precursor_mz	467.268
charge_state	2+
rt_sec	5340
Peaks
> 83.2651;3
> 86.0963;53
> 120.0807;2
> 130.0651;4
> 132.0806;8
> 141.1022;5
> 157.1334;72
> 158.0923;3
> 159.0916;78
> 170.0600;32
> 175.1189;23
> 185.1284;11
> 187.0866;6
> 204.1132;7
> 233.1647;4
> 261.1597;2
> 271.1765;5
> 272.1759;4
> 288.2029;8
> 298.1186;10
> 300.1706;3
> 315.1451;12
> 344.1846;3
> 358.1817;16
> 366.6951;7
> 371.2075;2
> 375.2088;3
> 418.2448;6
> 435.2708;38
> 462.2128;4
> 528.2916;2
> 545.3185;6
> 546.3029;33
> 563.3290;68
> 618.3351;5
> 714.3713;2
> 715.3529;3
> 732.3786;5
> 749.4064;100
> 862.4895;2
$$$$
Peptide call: ALWQFIR
Certainty: 99%
Runners-up: n/a
Modified residues: none
Monoisotopic mass: 932.5232 Da
Share of listed intensity explained: 84%
Bonds covered: 6 of 6
Labelled peaks: {"749.41": "y5+", "159.09": "Imm-W", "157.13": "a2+", "563.33": "y4+", "86.10": "Imm-L/I", "435.27": "y3+", "546.30": "y4-NH3+", "175.12": "y1+", "315.15": "int(WQ)", "185.13": "b2+", "288.20": "y2+", "366.70": "y5-NH3++", "418.24": "y3-NH3+", "545.32": "y4-H2O+", "732.38": "y5-NH3+", "271.18": "y2-NH3+", "462.21": "int(WQF)", "272.18": "int(LW-CO)", "233.16": "int(FI-CO)", "300.17": "int(LW)", "375.21": "y5++", "158.09": "y1-NH3+", "862.49": "y6+", "120.08": "Imm-F", "261.16": "int(FI)", "371.21": "b3+"}

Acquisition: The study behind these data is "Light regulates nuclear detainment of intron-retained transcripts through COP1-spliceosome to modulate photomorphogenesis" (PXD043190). Species sampled: Arabidopsis thaliana. The sample: genotype: DCS3 overexpression (HA tag); treatment: immunoprecipitation bait DCS3 (HA tag). Enzymatic digestion was performed using trypsin. Note that the data were acquired on Orbitrap Fusion with HCD fragmentation.